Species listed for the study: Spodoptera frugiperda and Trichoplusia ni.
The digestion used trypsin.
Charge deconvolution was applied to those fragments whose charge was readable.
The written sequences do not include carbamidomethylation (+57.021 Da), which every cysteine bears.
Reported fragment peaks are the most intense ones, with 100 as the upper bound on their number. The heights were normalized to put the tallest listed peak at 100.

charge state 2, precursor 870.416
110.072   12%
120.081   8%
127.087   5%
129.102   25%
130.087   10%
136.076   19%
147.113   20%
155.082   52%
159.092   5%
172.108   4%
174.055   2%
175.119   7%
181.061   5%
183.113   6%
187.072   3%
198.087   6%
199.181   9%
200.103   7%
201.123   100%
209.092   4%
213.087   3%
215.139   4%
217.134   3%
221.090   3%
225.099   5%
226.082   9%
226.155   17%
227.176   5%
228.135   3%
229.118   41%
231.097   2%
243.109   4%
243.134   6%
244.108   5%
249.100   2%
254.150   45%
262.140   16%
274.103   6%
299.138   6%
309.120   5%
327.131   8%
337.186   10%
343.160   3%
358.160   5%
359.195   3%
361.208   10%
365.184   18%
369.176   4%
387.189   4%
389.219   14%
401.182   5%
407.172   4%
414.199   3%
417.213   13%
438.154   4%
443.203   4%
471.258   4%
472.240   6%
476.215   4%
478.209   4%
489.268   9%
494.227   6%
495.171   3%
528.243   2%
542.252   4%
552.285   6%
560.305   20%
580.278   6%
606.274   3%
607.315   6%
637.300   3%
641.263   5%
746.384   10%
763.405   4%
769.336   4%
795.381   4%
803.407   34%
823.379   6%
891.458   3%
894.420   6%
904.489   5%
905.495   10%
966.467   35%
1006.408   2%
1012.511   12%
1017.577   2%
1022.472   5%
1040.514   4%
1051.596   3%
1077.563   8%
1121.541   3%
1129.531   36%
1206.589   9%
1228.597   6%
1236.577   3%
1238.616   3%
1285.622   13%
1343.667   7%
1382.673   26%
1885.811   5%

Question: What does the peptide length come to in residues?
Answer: A total of 15 residues.

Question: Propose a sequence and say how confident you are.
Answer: DLEPGVYYGWAQVDK
Confidence: 99%

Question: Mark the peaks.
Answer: a(2)+ = 201.123, internal-PG = 155.082, internal-PGV = 254.150, b(2)+ = 229.118, y(9)+ = 1129.531, y(8)+ = 966.467, y(7)+ = 803.407, y(12)+ = 1382.673, y(1)-H2O+ = 129.102, y(5)+ = 560.305, y(1)+ = 147.113, Imm-Y = 136.076, y(2)+ = 262.140, internal-PGVY = 417.213, y(11)+ = 1285.622, y(3)+ = 361.208, y(6)+ = 746.384, y(1)-NH3+ = 130.087, y(4)+ = 489.268, internal-YY = 327.131, internal-AQ = 200.103, internal-PGVYY = 580.278, b(5)-H2O+ = 494.227, internal-LE = 243.134, internal-YY-CO = 299.138, y(10)+ = 1228.597, y(4)-NH3+ = 472.240, b(3)+ = 358.160, internal-PG-CO = 127.087, Imm-W = 159.092, internal-GW = 244.108, internal-LE-CO = 215.139, internal-YGWA = 478.209, internal-AQ-CO = 172.108, internal-GWAQ = 443.203, internal-YGW = 407.172, y(4)-H2O+ = 471.258, internal-YG = 221.090, internal-QVD = 343.160, internal-PGVYYG = 637.300, internal-QV = 228.135, internal-AQVD = 414.199

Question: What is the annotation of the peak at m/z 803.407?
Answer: The identity of the m/z 803.407 peak is y(7)+: the last 7 residues (GWAQVDK), charge 1+.